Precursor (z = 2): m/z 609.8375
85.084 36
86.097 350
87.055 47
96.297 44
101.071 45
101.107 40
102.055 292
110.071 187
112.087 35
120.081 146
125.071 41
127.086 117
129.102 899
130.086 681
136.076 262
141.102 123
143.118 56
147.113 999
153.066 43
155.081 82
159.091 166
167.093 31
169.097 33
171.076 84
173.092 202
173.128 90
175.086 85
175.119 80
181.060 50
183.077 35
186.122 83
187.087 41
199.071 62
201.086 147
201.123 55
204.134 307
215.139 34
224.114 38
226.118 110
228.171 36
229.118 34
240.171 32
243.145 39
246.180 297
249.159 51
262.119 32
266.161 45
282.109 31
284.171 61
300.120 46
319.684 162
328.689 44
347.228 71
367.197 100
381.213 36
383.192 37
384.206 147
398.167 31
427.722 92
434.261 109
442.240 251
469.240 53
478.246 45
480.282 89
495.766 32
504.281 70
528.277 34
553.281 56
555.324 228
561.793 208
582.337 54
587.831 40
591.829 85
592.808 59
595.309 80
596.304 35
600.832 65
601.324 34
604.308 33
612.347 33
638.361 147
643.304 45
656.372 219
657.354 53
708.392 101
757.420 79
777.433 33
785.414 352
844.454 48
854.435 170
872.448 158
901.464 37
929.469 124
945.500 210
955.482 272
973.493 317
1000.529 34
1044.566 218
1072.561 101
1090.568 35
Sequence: [Carbamidomethyl]-RLDITESTVK
Certainty: 60%
Close rivals: RLD[Carbamidomethyl]ITESTVK, 5%
Fragment matches for the first candidate:
86.097: imm L/I
101.107: imm K
102.055: imm E
112.087: imm R-NH3
129.102: y1-H2O
130.086: y1-NH3
147.113: y1
173.128: int TV-CO
201.123: int TV
215.139: int IT
228.171: y2-H2O
229.118: int LD
246.180: y2
319.684: b5-H2O(2+)
328.689: b5(2+)
347.228: y3
384.206: b6-H2O(2+)
427.722: b7-H2O(2+)
434.261: y4
442.240: b3
478.246: b8-H2O(2+)
555.324: b4
600.832: precursor-H2O(2+)
601.324: precursor-NH3(2+)
638.361: b5-H2O
656.372: b5
757.420: a6
777.433: y7
785.414: b6
844.454: a7
854.435: b7-H2O
872.448: b7
945.500: a8
955.482: b8-H2O
973.493: b8
1044.566: a9
1072.561: b9

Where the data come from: organism=Escherichia coli. For digestion, trypsin was used. Fragmentation was carried out by HCD, with Q Exactive as the instrument.